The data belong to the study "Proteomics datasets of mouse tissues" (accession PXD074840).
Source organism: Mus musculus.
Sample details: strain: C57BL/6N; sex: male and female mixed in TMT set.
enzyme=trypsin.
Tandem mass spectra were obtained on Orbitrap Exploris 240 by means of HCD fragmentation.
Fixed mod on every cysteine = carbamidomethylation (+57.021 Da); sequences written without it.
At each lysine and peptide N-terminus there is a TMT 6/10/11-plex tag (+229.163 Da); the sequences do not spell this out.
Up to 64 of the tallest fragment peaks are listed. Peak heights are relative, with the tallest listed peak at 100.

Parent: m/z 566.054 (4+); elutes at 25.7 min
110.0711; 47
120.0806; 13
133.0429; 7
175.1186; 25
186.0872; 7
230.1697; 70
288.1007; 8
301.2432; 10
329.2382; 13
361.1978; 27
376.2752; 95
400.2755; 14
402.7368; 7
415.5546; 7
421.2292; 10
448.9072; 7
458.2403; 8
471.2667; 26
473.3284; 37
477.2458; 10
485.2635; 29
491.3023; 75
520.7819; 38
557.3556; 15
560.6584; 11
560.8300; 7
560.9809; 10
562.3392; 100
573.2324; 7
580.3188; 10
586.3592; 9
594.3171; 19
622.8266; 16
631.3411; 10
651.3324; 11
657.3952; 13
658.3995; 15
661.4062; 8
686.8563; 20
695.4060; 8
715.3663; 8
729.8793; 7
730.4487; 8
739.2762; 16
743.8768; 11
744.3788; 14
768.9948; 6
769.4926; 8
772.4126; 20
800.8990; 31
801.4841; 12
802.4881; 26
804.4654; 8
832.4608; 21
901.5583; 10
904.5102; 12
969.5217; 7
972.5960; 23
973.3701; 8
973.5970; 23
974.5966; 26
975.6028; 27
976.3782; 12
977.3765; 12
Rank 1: LGHGTHHAFGQGGNVADK 0.99
Elemental formula: C93[13C]8H155N29[15N]2O28; Calculated monoisotopic mass: 2260.1867 Da; Backbone bonds with an ion: 14 of 17; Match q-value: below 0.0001; Residues whose order the peaks leave open: L1-G2, H3-T5
Peak identities: y1 = 376.2752, y2 = 491.3023, y3 = 562.3392, y4 = 661.4062, b2 = 400.2755, b5 = 695.4060, b6 = 832.4608, b7 = 969.5217, b7++ = 485.2635, b8++ = 520.7819, b9++ = 594.3171, b10++ = 622.8266, b10+++ = 415.5546, b11++ = 686.8563, b11+++ = 458.2403, b12++ = 715.3663, b12+++ = 477.2458, b13++ = 743.8768, b14++ = 800.8990, a6 = 804.4654, GQ internal = 186.0872, imm H = 110.0711, imm F = 120.0806, whole tag = 230.1697, b13++ 13C = 744.3788